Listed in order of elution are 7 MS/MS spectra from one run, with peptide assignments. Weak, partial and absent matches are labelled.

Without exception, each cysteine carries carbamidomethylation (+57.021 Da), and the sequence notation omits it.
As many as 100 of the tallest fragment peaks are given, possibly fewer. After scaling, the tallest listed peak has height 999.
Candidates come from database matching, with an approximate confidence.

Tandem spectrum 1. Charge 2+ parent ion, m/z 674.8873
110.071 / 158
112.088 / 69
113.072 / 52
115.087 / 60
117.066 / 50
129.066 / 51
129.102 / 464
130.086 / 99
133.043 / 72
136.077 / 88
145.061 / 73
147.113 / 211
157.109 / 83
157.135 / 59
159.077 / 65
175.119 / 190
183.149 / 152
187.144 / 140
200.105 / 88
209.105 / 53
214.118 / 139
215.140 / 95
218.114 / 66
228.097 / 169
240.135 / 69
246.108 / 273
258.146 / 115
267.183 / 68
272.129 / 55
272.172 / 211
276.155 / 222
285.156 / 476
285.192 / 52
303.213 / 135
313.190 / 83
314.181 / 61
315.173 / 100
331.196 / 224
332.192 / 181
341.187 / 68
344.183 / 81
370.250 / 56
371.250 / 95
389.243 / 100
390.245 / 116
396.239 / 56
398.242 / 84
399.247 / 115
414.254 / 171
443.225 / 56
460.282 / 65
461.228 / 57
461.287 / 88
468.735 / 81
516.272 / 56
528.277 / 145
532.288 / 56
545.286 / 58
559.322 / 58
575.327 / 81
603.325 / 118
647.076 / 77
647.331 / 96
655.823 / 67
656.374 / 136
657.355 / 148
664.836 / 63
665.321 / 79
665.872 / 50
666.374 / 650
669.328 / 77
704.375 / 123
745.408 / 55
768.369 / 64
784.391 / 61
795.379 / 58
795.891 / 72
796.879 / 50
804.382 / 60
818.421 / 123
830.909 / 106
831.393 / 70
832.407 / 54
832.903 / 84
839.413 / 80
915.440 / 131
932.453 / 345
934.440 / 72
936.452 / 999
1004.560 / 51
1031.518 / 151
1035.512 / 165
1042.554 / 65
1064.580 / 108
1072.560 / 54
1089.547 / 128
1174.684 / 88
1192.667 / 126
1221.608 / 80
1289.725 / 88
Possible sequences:
  RKYESVLQLGR	0.80
Annotated peaks:
175.119: y1+ +R
1064.580: y9+
1192.667: y10+ +K
1004.560: b8+
559.322: b9++ +L
157.109: y1-H2O+
745.408: b6-H2O+
666.374: prec-NH3++
112.088: imm. R-NH3
136.077: imm. Y

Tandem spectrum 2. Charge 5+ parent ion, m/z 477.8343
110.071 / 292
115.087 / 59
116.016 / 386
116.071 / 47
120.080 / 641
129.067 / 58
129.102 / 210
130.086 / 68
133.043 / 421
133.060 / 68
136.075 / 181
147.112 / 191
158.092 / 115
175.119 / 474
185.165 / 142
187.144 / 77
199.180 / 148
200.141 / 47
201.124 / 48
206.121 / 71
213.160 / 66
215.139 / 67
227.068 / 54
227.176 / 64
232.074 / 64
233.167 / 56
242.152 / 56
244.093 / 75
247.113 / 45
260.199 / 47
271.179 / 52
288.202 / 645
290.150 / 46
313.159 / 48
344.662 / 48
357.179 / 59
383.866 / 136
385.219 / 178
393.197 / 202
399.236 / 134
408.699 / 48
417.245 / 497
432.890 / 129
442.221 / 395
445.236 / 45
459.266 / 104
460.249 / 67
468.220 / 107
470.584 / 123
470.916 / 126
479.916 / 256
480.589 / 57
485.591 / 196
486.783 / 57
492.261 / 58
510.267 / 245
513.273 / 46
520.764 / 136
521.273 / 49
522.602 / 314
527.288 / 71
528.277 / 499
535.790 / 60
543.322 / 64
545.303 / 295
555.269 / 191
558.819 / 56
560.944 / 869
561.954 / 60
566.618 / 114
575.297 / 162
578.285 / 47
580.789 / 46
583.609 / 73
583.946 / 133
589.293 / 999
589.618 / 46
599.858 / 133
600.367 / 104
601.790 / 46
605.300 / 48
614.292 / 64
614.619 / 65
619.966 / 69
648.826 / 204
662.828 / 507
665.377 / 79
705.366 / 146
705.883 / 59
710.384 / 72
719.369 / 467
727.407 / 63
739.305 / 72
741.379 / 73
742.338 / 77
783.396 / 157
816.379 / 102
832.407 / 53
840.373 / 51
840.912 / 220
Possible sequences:
  LRDNREQQHFLQDCQELR	0.99
Modifications: only the fixed ones
Monoisotopic mass: 2384.1404 Da
Precursor error: -2.2 ppm
Matched intensity: 58%
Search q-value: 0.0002
Species: Mus musculus
Annotated peaks:
175.119: y1+ +R
288.202: y2+ +L
417.245: y3+ +E
545.303: y4+ +Q
385.219: b3+ +LRD
520.764: b8++
589.293: b9++ +H
393.197: b9+++
662.828: b10++ +F
442.221: b10+++
719.369: b11++ +L
479.916: b11+++
783.396: b12++ +Q
522.602: b12+++
840.912: b13++ +D
560.944: b13+++
614.292: b14+++ +C
158.092: y1-NH3+
271.179: y2-NH3+
399.236: y3-H2O+
527.288: y4-H2O+
528.277: y4-NH3+
832.407: b13-NH3++
242.152: int LQ
244.093: int QD
357.179: int LQD
110.071: imm. H
120.080: imm. F
133.043: imm. C(cam)

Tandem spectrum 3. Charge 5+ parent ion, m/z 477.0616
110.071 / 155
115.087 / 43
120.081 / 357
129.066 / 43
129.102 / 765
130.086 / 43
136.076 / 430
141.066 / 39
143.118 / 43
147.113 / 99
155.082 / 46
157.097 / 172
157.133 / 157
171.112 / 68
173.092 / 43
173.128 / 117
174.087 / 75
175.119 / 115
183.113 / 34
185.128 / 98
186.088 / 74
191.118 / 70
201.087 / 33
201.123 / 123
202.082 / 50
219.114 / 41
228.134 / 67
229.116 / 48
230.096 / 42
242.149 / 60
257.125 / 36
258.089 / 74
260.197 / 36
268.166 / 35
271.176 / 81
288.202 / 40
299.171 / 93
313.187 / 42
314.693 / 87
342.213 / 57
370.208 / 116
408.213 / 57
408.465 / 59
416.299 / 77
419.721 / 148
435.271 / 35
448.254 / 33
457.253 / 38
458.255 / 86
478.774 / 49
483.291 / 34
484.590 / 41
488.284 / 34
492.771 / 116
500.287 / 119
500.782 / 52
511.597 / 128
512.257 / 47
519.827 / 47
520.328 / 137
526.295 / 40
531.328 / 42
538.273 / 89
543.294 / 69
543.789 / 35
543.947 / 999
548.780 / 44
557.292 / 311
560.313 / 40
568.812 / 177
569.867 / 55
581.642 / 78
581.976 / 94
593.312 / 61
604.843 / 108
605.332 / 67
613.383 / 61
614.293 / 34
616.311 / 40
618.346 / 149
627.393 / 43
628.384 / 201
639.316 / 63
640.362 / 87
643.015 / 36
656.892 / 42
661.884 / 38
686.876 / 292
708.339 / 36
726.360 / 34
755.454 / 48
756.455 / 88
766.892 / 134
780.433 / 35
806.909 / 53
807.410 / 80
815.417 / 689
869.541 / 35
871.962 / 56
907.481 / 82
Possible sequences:
  GVLGGALAIPCHVHHLRPPHSR	0.99
Modifications: only the fixed ones
Monoisotopic mass: 2380.2811 Da
Precursor error: -4.0 ppm
Matched intensity: 52%
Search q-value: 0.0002
Species: Mus musculus
Annotated peaks:
175.119: y1+ +R
593.312: y5+
500.287: y8++ +HLR
568.812: y9++ +H
618.346: y10++ +V
686.876: y11++ +H
458.255: y11+++
766.892: y12++ +C
511.597: y12+++
815.417: y13++ +P
543.947: y13+++
871.962: y14++ +I
581.642: y14+++
907.481: y15++ +A
643.015: y16+++ +L
157.097: b2+ +GV
806.909: y13-NH3++
129.102: a2+
129.066: int GA
143.118: int LG-CO
157.133: int AL-CO
171.112: int LG
185.128: int AL
186.088: int GGA
228.134: int LGG
230.096: int PC-CO
242.149: int GAL
258.089: int PC
299.171: int LGGA
313.187: int GALA
110.071: imm. H
581.976: y14+++ isotope
807.410: y13-NH3++ isotope

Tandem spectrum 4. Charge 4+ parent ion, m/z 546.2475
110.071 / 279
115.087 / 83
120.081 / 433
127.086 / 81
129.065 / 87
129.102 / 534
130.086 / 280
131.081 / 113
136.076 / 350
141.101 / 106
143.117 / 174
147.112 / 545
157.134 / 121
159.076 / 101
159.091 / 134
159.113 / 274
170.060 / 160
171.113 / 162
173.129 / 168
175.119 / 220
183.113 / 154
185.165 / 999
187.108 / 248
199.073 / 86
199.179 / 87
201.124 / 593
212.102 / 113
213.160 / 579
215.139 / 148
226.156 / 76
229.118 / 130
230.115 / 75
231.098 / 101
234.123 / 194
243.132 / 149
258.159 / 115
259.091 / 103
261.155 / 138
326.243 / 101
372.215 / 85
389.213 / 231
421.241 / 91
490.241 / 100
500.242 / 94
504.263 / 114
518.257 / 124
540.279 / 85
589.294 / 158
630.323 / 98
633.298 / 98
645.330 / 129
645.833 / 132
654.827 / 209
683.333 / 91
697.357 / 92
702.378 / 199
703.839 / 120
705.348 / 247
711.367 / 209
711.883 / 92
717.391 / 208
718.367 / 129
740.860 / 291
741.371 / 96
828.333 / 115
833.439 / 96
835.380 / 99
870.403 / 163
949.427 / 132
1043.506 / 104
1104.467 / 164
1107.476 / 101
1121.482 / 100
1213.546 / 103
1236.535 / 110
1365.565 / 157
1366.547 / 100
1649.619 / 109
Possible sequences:
  NFFTRYDYEEVEAEGANK	0.90
Modifications: none
Monoisotopic mass: 2180.9651 Da
Precursor error: -1.9 ppm
Matched intensity: 26%
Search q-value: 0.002
Annotated peaks:
147.112: y1+ +K
261.155: y2+ +N
131.081: y2++
389.213: y4+ +GA
518.257: y5+ +E
589.294: y6+ +A
1107.476: b8+
1236.535: b9+ +E
1365.565: b10+ +E
129.102: y1-H2O+
130.086: y1-NH3+
500.242: y5-H2O+
234.123: a2+
120.081: imm. F
136.076: imm. Y

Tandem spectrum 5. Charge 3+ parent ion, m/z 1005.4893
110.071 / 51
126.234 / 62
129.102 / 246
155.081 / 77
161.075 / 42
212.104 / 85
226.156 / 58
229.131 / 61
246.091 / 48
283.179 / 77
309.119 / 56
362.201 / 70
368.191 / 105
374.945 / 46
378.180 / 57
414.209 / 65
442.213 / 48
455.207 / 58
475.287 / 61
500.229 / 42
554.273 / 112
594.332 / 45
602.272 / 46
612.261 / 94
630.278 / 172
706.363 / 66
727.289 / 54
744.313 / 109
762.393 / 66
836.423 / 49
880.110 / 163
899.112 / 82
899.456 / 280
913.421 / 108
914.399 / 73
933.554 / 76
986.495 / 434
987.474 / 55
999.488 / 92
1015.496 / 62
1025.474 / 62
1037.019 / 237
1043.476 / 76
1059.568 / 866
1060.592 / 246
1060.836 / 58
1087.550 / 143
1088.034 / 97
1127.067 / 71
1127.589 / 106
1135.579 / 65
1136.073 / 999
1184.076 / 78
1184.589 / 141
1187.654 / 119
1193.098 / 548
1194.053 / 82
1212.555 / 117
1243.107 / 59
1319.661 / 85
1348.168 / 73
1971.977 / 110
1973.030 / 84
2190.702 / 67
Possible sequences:
  GMMGPGVNPTTPESDENLKPSLSAEIQSK	0.90
Modifications: none
Monoisotopic mass: 3013.4373 Da
Precursor error: +2.9 ppm
Matched intensity: 67%
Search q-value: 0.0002
Species: Mus musculus
Annotated peaks:
362.201: y3+ +QSK
475.287: y4+ +I
762.393: y7+ +SAE
1059.568: y10+ +PSL
1187.654: y11+ +K
594.332: y11++
1971.977: y18+
986.495: y18++
1037.019: y19++ +T
1087.550: y20++ +T
1136.073: y21++ +P
1193.098: y22++ +N
1319.661: y25++ +PGV
1348.168: y26++ +G
899.112: y26+++
630.278: b7+
744.313: b8+ +N
1043.476: b11+ +PTT
129.102: y1-H2O+
1127.067: y21-H2O++
1184.076: y22-H2O++
1184.589: y22-NH3++
612.261: b7-H2O+
727.289: b8-NH3+
1025.474: b11-H2O+
161.075: a2+
999.488: prec-H2O+++
155.081: int GP
212.104: int NP
226.156: int KP
368.191: int PGVN

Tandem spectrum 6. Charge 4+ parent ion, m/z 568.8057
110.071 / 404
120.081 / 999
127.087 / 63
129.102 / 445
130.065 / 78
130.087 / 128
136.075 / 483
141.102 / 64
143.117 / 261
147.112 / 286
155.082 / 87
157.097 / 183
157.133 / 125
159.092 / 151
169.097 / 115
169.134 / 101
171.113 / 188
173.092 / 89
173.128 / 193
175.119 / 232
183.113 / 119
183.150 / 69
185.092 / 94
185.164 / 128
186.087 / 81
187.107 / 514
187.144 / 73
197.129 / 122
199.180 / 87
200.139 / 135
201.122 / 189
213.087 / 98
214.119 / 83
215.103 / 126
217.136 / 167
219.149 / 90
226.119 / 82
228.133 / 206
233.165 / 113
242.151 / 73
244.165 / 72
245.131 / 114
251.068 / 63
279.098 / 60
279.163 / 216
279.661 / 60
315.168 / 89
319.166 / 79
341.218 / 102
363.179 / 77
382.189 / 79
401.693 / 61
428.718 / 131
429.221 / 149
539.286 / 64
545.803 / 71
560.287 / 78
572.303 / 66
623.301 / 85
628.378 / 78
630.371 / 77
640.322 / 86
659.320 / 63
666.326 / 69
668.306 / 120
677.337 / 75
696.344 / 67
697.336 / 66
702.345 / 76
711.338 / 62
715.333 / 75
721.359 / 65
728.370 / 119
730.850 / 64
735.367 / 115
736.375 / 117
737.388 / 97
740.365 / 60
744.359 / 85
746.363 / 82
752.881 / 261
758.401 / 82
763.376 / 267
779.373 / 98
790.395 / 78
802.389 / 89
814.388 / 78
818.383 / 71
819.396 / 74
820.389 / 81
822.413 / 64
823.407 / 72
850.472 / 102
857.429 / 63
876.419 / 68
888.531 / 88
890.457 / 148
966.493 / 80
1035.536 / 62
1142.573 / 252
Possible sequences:
  VGAISINIPQHPATLHSMMVR	0.90
Modifications: none
Monoisotopic mass: 2271.1980 Da
Precursor error: -1.9 ppm
Matched intensity: 23%
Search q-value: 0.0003
Annotated peaks:
175.119: y1+ +R
623.301: y5+
1142.573: y10+
640.322: y11++ +H
752.881: y13++ +PQ
966.493: y17++
157.097: b2+ +VG
228.133: b3+ +A
341.218: b4+ +I
428.718: y7-NH3++
744.359: y13-NH3++
857.429: y15-H2O++
129.102: a2+
200.139: a3+
242.151: int GAI
315.168: int SIN
363.179: int PQH
110.071: imm. H

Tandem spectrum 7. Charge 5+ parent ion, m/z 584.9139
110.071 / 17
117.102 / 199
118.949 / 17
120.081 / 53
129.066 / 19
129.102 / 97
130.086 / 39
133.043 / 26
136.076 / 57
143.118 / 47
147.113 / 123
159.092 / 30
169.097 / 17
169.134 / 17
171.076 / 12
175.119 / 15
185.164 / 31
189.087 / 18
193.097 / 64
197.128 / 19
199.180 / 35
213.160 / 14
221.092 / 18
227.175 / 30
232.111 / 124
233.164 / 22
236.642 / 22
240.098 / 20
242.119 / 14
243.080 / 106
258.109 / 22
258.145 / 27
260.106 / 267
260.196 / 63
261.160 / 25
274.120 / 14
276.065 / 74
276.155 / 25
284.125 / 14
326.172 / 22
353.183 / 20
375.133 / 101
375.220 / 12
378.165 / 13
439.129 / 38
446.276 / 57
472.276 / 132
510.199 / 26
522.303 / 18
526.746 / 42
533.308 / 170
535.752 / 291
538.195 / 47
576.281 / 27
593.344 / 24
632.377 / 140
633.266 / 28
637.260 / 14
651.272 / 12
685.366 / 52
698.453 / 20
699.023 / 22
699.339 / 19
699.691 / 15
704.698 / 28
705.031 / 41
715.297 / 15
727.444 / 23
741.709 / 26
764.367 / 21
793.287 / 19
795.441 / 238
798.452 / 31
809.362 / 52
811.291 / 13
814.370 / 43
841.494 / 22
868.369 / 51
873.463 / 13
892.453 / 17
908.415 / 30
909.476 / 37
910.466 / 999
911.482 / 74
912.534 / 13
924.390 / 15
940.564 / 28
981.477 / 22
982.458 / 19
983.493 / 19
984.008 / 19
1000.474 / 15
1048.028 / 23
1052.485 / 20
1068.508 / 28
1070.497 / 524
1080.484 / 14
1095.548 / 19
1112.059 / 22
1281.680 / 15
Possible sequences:
  GYEEVHVPALKPKPFGSEEQLLPVEK	0.90
Modifications: none
Monoisotopic mass: 2919.5382 Da
Precursor error: -1.7 ppm
Matched intensity: 33%
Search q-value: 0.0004
Annotated peaks:
147.113: y1+ +K
276.155: y2+ +E
375.220: y3+ +V
472.276: y4+ +P
236.642: y4++
698.453: y6+ +LL
221.092: b2+ +GY
715.297: b6+
814.370: b7+ +V
982.458: b9+ +PA
1095.548: b10+ +L
983.493: b18++
1048.028: b19++ +E
699.023: b19+++
1112.059: b20++ +Q
741.709: b20+++
129.102: y1-H2O+
130.086: y1-NH3+
258.145: y2-H2O+
910.466: b17-NH3++
193.097: a2+
326.172: int PVE
110.071: imm. H
120.081: imm. F
136.076: imm. Y

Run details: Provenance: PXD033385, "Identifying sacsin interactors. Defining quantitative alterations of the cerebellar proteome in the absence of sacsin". Organisms in this study: Homo sapiens and Mus musculus. Sample conditions: strain: C57BL/6; material: cerebellum; genotype: wild type; extract: whole tissue lysate (8 M urea); method: Orbitrap Exploris 480. The digesting enzyme was trypsin. MS/MS fragmentation: HCD.